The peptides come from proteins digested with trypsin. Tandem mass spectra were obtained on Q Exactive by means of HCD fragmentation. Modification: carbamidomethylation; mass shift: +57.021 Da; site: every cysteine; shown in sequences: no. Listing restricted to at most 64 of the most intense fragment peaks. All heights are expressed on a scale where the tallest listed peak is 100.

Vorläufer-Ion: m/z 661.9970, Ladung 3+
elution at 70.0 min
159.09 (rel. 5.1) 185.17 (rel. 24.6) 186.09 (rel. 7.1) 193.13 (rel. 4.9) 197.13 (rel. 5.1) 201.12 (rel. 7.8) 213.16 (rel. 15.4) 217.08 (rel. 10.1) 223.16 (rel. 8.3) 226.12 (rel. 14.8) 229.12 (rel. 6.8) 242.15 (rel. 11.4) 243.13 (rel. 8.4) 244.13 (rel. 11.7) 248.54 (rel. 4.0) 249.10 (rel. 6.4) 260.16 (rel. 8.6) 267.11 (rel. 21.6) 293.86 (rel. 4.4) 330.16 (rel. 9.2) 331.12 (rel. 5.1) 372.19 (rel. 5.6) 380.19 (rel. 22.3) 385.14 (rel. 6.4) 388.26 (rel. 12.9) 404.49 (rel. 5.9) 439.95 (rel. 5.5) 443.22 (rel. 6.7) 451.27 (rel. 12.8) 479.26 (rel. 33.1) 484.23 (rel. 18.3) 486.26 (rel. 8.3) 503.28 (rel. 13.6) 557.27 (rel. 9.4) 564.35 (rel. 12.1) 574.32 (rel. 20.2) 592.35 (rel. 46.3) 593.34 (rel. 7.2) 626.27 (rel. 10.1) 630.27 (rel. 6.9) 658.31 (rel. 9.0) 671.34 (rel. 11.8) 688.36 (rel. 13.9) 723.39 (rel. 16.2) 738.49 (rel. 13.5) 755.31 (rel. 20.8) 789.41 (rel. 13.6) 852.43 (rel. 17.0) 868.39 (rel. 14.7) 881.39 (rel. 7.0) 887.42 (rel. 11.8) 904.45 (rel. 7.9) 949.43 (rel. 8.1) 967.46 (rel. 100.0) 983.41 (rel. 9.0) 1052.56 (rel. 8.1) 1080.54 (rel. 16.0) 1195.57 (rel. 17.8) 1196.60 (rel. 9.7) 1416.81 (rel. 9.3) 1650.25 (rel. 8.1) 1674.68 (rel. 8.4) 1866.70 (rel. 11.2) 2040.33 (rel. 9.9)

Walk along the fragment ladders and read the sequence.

Precursor m/z 661.9970 at 3+ works out to 1982.969 Da neutral mass.

y ions read from the C-terminal end; the starting point is water plus a proton (19.018):
y2 260.16: +241.14 = a gap that fits L/I + Q (order open)
y3 388.26: +128.10 = K
y4 503.28: +115.02 = D
y5 574.32: +71.04 = A
y6 688.36: +114.04 = N
y7 789.41: +101.05 = T
y8 904.45: +115.04 = D
How far from the last y ion to MH+? 1079.53 = a gap that this step does not resolve

Stepping through the b ions from the N-terminus, beginning from a proton (1.007):
b2 213.16: +212.15 = a gap that fits L/I + V (order open)
b4 479.26: +266.10 = a gap that fits E + H (order open)
b5 592.35: +113.09 = L/I
b6 723.39: +131.04 = M
b7 852.43: +129.04 = E
b8 967.46: +115.03 = D
b9 1080.54: +113.08 = L/I
b10 1195.57: +115.03 = D

These singly charged ions give only part of the sequence: [212.15][266.10]LMEDLDTNADK[241.14]. Mass does not tell L from I, so L stands for either.

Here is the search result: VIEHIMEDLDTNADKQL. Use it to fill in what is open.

- VI: calculated 212.152, observed 212.15
- EH: calculated 266.102, observed 266.10
- QL: calculated 241.143, observed 241.14
Its calculated mass is 1982.962 Da, and the precursor gives 1982.969.

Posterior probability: 0.99
Ion assignments: 185.17 (a2); 186.09 (int. NA); 201.12 (int. DL-CO); 213.16 (b2); 217.08 (int. DT); 229.12 (int. DL); 242.15 (y2-H2O); 243.13 (y2-NH3); 244.13 (int. DK); 249.10 (int. EH-H2O); 260.16 (y2); 267.11 (int. EH); 331.12 (int. DTN); 372.19 (int. DKQ); 380.19 (int. IEH); 388.26 (y3); 443.22 (int. ADKQ); 479.26 (b4); 484.23 (b8(2+)); 486.26 (y4-NH3); 503.28 (y4); 564.35 (a5); 574.32 (y5); 592.35 (b5); 671.34 (y6-NH3); 688.36 (y6); 723.39 (b6); 789.41 (y7); 852.43 (b7); 887.42 (y8-NH3); 904.45 (y8); 967.46 (b8); 1080.54 (b9); 1195.57 (b10)